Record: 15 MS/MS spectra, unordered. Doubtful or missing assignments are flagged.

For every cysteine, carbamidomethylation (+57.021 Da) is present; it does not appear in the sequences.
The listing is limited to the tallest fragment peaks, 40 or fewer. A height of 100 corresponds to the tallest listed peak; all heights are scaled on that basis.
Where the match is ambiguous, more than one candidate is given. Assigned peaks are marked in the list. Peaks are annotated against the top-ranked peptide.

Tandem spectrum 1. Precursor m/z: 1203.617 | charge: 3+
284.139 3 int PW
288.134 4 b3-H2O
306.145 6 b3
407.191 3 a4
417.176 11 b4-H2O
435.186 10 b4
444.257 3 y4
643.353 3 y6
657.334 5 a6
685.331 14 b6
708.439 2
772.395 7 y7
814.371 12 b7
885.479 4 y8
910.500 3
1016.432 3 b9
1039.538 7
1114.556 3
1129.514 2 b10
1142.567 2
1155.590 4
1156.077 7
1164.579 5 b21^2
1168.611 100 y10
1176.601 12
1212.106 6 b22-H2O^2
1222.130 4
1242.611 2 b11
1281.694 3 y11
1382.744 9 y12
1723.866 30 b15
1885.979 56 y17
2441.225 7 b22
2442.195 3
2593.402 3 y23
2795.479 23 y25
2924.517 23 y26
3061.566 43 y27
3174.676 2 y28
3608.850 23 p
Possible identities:
1. GFTEIHESDLIIRPDPATYATIPWIEQAPTAR (very high, 99%)
Formula: C164H250N42O50
Matched intensity: 90%
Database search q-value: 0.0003
From protein: Glutamate--ammonia ligase (glnA2, A0A060HLL2)
Location: 72-103

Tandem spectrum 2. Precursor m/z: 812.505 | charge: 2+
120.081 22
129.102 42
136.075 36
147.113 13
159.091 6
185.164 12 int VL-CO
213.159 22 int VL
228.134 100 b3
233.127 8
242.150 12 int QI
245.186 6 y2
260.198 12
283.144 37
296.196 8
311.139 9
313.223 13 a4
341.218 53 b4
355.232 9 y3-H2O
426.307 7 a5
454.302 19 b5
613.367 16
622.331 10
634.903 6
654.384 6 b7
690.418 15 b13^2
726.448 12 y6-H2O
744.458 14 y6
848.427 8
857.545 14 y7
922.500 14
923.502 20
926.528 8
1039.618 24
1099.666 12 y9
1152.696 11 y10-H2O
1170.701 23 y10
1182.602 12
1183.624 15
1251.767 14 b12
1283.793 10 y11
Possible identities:
1. GAVLLAELLKDKQIL (very high, 99%)
Formula: C75H134N18O21
Matched intensity: 54%
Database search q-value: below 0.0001
From protein: aspartate-semialdehyde dehydrogenase (asd, A0A060HJF8)
Location: 344-358

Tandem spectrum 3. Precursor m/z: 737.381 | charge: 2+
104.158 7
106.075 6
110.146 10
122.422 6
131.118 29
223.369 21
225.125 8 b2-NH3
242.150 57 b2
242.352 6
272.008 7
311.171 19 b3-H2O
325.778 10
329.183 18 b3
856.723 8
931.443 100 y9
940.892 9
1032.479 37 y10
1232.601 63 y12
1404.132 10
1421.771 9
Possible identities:
1. LQSITPAEESGSVR (high, 90%)
Formula: C61H104N18O24
Matched intensity: 69%
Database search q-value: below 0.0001
From protein: Putative threonyl/alanyl tRNA ligase second additional domain protein (NVIE_014190, A0A060HGA1)
Location: 210-223

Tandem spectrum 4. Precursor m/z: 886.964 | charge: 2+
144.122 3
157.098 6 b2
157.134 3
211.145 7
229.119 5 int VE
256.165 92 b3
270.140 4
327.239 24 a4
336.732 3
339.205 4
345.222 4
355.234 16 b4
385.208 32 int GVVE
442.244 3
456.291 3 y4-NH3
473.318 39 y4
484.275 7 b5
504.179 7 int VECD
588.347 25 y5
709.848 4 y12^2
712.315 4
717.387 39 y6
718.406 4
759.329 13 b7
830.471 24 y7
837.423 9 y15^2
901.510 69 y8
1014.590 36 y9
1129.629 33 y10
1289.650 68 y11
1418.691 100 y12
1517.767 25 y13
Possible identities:
1. VGVVECDIAIEDGRIK (very high, 99%)
Formula: C75H129N21O26S
Matched intensity: 94%
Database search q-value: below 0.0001
From protein: Putative amidohydrolase family protein (NVIE_001640, A0A060HC53)
Location: 19-34

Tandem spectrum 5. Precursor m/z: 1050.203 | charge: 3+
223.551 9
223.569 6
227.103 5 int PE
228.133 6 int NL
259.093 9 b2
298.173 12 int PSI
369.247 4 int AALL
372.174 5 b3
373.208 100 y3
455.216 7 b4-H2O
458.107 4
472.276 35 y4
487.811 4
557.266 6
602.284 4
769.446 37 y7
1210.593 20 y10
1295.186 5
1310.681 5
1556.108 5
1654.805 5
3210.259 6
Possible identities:
1. EELTTPTGAALLANLAEGSVDYYPSIVPEK (low, 60%)

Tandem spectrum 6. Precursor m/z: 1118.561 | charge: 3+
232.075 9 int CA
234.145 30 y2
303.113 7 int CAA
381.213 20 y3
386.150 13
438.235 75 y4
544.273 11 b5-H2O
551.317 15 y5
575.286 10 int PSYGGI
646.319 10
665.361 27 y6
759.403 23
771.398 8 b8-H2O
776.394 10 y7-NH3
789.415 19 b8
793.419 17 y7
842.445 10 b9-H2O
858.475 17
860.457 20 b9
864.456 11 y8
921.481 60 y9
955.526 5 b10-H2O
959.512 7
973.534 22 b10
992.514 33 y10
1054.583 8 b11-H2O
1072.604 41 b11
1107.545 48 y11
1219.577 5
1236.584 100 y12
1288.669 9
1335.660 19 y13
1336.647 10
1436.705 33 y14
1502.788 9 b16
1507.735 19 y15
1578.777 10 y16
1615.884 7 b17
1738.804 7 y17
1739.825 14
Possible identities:
1. ITPSYGGIALVSQSGAICAATVEDAGAQNIGFSK (very high, 99%)
Formula: C145H233N39O50S
Matched intensity: 87%
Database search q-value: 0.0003
From protein: Acetyl-CoA synthetase (ADP-forming) (NVIE_024650, A0A060HJJ1)
Location: 149-182

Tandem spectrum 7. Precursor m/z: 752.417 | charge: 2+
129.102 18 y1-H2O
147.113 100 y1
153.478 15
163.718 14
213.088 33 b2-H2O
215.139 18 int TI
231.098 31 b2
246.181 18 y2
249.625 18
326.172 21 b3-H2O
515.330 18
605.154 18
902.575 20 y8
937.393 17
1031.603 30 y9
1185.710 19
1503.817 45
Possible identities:
1. ETIEESTNKILVK (high, 90%)
Formula: C65H114N16O24
Matched intensity: 64%
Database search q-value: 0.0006
From protein: Adenylyl-sulfate kinase (cysC, A0A060HMS6)
Location: 162-174

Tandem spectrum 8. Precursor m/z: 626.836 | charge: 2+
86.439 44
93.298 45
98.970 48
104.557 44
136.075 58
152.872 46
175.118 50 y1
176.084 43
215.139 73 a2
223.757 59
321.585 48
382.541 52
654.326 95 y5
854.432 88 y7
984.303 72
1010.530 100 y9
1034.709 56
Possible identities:
1. ELGVTVQDVHR (high, 90%)
Formula: C53H89N17O18
Matched intensity: 40%
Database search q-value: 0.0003
From protein: Putative Transcriptional regulator (NVIE_014200, A0A060HK38)
Location: 42-52

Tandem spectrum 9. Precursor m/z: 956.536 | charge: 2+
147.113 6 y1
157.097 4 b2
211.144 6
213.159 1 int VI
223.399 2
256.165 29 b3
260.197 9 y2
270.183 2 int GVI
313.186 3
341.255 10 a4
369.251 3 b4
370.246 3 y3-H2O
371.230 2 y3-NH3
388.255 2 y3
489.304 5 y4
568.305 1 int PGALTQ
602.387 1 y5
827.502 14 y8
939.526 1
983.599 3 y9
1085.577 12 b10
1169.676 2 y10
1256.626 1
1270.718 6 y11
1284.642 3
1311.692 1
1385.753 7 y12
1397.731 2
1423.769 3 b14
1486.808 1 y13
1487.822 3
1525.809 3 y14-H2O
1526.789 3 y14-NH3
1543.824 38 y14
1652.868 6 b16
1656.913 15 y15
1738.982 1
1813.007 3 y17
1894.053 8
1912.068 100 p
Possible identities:
1. VGVIGTDTWRPGALTQLK (very high, 99%)
Formula: C86H142N24O25
Matched intensity: 90%
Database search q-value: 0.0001
From protein: Signal recognition particle 54 kDa protein (srp54, A0A060HKW9)
Location: 147-164

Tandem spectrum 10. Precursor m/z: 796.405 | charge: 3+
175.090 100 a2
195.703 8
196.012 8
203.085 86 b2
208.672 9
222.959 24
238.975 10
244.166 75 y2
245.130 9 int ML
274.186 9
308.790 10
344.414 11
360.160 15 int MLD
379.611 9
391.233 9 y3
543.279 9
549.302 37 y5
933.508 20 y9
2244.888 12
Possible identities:
1. AMLDMLIEHELSAGDIVSAFPK (low, 60%)

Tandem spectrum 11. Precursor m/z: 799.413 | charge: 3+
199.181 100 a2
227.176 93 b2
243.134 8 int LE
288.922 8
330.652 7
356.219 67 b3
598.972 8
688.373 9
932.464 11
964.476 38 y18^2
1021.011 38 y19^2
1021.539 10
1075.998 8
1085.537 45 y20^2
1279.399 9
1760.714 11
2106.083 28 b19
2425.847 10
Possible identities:
1. ILEIGQNGIRTEFSNKGTM(ox)SGK (low, 60%)

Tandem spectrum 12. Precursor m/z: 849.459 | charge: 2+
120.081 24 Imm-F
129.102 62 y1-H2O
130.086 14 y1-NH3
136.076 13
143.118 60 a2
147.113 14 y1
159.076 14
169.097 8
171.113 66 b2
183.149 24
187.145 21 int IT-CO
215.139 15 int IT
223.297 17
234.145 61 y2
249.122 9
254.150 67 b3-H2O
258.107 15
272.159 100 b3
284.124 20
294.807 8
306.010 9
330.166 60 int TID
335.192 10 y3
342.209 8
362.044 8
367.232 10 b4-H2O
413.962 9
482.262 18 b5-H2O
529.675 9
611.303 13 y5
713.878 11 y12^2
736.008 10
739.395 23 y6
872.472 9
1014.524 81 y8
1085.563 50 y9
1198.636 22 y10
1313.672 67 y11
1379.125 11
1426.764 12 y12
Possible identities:
1. GITIDLAFQKFETSK (very high, 99%)
Formula: C78H124N18O24
Matched intensity: 81%
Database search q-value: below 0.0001
From protein: Elongation factor 1-alpha (ef1a, A0A060HQ54)
Location: 72-86

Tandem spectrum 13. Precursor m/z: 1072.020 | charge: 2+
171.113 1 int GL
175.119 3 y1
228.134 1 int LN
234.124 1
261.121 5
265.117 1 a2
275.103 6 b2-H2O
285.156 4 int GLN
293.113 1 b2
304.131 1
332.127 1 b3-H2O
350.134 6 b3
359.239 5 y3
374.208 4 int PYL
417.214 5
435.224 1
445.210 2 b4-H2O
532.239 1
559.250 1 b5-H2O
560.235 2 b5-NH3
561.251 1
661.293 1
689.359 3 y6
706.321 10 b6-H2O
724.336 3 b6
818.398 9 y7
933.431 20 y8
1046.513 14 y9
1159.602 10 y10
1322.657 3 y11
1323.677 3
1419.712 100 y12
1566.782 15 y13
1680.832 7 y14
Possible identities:
1. EYGLNFPYLIDESQDIAR (very high, 99%)
Formula: C97H143N23O32
Matched intensity: 92%
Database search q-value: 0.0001
From protein: Thioredoxin domain-containing protein (NVIE_011030, A0A060HQ75)
Location: 97-114

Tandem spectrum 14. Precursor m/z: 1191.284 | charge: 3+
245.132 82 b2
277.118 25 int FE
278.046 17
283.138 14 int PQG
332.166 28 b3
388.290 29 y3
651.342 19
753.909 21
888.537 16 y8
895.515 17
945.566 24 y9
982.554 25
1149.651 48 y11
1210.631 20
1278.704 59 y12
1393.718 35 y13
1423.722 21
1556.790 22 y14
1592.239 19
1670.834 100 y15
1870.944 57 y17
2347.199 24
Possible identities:
1. MLSPQGLTATIIFEAQSLNYDEGFGSNLSVLKK (high, 90%)
Formula: C160H255N39O51S
Matched intensity: 75%
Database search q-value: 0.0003
From protein: Putative CRISPR-associated protein Cas7 (cas7-2, A0A060HTS9)
Location: 1-33

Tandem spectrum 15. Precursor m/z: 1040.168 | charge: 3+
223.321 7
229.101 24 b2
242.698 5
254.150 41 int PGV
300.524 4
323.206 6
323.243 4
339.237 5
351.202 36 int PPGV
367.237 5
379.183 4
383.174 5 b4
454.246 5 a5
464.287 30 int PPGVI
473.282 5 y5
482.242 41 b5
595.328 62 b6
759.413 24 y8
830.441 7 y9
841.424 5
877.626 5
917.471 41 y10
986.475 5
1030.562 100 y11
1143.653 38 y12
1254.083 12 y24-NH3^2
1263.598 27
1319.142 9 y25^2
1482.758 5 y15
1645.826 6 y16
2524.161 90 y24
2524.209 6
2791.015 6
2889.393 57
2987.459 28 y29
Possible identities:
1. MPPGVIPTSYDNNSYDSHILSASAQGAAVR (high, 90%)
Formula: C134H208N38O46S
Matched intensity: 80%
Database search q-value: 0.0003
From protein: 2-phospho-L-lactate guanylyltransferase (cofC, A0A060HG41)
Location: 152-181

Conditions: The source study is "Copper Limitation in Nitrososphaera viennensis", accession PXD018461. Sample origin: Nitrososphaera viennensis EN76. Digested with trypsin. Instrument: Q Exactive Plus. Fragment peaks have been charge-reduced to 1+ wherever their charge could be determined.